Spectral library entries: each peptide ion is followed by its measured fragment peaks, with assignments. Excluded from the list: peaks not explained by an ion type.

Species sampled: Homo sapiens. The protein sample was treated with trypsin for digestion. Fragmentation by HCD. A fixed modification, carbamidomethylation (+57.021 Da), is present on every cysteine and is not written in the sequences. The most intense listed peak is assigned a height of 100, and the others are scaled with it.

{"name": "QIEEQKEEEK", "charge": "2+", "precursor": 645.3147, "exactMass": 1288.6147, "MZ": [147.113, 214.155, 224.139, 225.124, 242.150, 258.145, 259.093, 276.156, 354.165, 387.189, 405.199, 515.737, 516.234, 534.240, 610.282, 636.311, 636.806, 662.336, 790.394, 919.438, 996.465, 997.458, 1030.469, 1048.479], "rel": [10, 17, 3, 4, 4, 7, 4, 8, 3, 4, 3, 4, 5, 6, 4, 59, 100, 6, 5, 8, 3, 5, 5, 25], "ann": ["y(1)", "a(2)", "b(2)-H2O", "b(2)-NH3", "b(2)", "y(2)-H2O", "EE internal", "y(2)", "b(3)-NH3", "y(3)-H2O", "y(3)", "y(8)-H2O²⁺", "y(4)-H2O", "y(4)", "b(5)-H2O", "parent-H2O²⁺", "parent-NH3²⁺", "y(5)", "y(6)", "y(7)", "b(8)-H2O", "b(8)-NH3", "y(8)-H2O", "y(8)"]}
Match probability: 99%

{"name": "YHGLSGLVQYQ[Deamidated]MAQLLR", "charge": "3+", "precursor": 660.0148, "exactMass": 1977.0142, "MZ": [136.076, 175.120, 200.104, 228.135, 264.135, 265.118, 288.204, 292.130, 293.113, 301.130, 331.145, 358.151, 401.289, 471.237, 529.348, 558.271, 597.281, 600.385, 615.291, 700.380, 710.363, 728.374, 731.425, 799.449, 827.443, 860.469, 955.502, 1023.534, 1134.568, 1151.592, 1247.612], "rel": [50, 27, 5, 11, 5, 8, 20, 6, 13, 17, 5, 8, 18, 7, 28, 6, 7, 59, 24, 23, 10, 100, 81, 9, 45, 63, 35, 71, 13, 18, 6], "ann": ["imm Y", "y(1)", "AQ internal", "VQ internal", "QY-CO internal", "YQ[Deamidated]-CO internal", "y(2)", "QY internal", "YQ[Deamidated] internal", "b(2)", "MAQ internal", "b(3)", "y(3)", "b(4)", "y(4)", "b(5)", "b(6)-H2O", "y(5)", "b(6)", "a(7)", "b(7)-H2O", "b(7)", "y(6)", "a(8)", "b(8)", "y(7)", "b(9)", "y(8)", "y(9)-NH3", "y(9)", "b(11)"]}
Match probability: 99%

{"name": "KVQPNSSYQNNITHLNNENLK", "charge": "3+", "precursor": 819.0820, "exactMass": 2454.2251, "MZ": [110.071, 129.102, 130.086, 147.113, 228.134, 228.170, 260.197, 338.218, 339.204, 356.229, 374.240, 491.258, 541.783, 617.327, 630.802, 731.367, 813.408, 844.450, 904.451, 981.510, 1032.513, 1041.506, 1041.998, 1050.509, 1082.557, 1098.526, 1106.027, 1146.550, 1155.562], "rel": [10, 56, 13, 19, 10, 10, 12, 40, 13, 57, 17, 22, 17, 11, 10, 36, 43, 35, 10, 34, 10, 16, 36, 100, 57, 16, 25, 10, 11], "ann": ["imm H", "y(1)-H2O", "y(1)-NH3", "y(1)", "VQ internal", "b(2)", "y(2)", "b(3)-H2O", "b(3)-NH3", "b(3)", "y(3)", "y(8)²⁺", "y(9)²⁺", "y(5)", "b(11)²⁺", "y(6)", "parent-NH3³⁺", "y(7)", "b(8)", "y(8)", "b(9)", "b(18)²⁺", "y(18)-NH3²⁺", "y(18)²⁺", "y(9)", "b(19)²⁺", "y(19)-NH3²⁺", "b(10)", "y(20)-NH3²⁺"]}
Match probability: 99%